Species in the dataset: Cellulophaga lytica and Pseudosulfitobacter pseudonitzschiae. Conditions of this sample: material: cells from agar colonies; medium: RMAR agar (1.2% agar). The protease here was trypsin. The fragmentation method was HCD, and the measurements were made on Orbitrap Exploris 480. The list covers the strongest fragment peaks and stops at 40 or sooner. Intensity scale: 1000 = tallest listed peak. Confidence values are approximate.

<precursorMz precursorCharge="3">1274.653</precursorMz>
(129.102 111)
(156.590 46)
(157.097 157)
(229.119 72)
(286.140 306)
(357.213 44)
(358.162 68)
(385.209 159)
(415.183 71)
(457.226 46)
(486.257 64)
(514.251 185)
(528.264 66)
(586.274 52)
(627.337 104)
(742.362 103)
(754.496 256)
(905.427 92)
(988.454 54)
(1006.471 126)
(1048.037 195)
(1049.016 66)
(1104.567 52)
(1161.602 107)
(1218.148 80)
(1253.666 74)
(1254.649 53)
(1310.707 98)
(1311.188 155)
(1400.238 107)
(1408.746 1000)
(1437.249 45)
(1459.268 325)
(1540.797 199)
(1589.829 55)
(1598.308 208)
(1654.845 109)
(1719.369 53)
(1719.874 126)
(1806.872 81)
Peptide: GVEVELDYTPVNALNIGANYTFTEREGDAGIRLPK
Reliability: fairly confident
Other possibilities: none found
PTMs: none; Chemical formula: C169H265N45O56; Explained intensity: 84%; Protein: TonB-dependent receptor plug (Celly_0153, F0RGG3); Residues the ladder does not order: G1-V2, P10-N12, G17-D28, A29-K35
Ion assignments: y7 (754.496), y19^2 (1048.037), y20^2 (1104.567), y21^2 (1161.602), y22^2 (1218.148), y23^2 (1253.666), y26^2 (1408.746), y27^2 (1459.268), y28^2 (1540.797), y29^2 (1598.308), y30^2 (1654.845), y31^2 (1719.369), b2 (157.097), b3 (286.140), b4 (385.209), b5 (514.251), b6 (627.337), b7 (742.362), b8 (905.427), b9 (1006.471), y26-17^2 (1400.238), b9-18 (988.454), a2 (129.102), a4 (357.213), a5 (486.257), VE internal (229.119), EVE internal (358.162), y31^2+i (1719.874)